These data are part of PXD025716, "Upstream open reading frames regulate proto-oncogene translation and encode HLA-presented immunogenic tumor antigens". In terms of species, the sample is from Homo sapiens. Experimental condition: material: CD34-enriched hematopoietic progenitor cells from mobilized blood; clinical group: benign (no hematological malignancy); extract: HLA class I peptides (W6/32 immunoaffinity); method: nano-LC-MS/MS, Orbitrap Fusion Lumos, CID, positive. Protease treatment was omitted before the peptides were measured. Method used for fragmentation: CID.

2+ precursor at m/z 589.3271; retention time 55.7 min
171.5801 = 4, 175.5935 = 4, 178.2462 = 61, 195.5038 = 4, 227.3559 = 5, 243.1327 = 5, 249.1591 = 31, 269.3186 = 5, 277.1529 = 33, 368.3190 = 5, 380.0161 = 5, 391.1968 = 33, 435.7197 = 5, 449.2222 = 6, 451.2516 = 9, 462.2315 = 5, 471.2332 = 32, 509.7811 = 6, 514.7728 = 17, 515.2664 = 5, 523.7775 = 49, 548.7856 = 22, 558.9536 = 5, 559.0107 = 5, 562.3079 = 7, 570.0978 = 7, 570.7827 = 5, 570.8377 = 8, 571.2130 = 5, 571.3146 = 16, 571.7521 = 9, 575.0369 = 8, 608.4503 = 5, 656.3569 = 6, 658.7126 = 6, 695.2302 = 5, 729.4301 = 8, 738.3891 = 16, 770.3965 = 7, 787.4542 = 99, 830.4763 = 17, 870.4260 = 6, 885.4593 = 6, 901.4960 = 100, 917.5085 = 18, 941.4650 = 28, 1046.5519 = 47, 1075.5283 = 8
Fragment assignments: y2-H2O at 243.1327, a2 at 249.1591, b2 at 277.1529, b3 at 391.1968, y4 at 449.2222, y8++ at 451.2516, b9-H2O++ at 514.7728, b9-NH3++ at 515.2664, b9++ at 523.7775, y5 at 562.3079, internal PKITSE at 656.3569, b6 at 729.4301, y7 at 787.4542, b7 at 830.4763, y8 at 901.4960, b8 at 917.5085, b9 at 1046.5519
Best hit: LYNPKITSEL (confidence 0.99)
Chemical formula: C54H88N12O17
Calculated monoisotopic mass: 1176.6390 Da
Precursor mass error: +0.5 ppm
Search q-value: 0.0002
Neutral mass: 1176.640 Da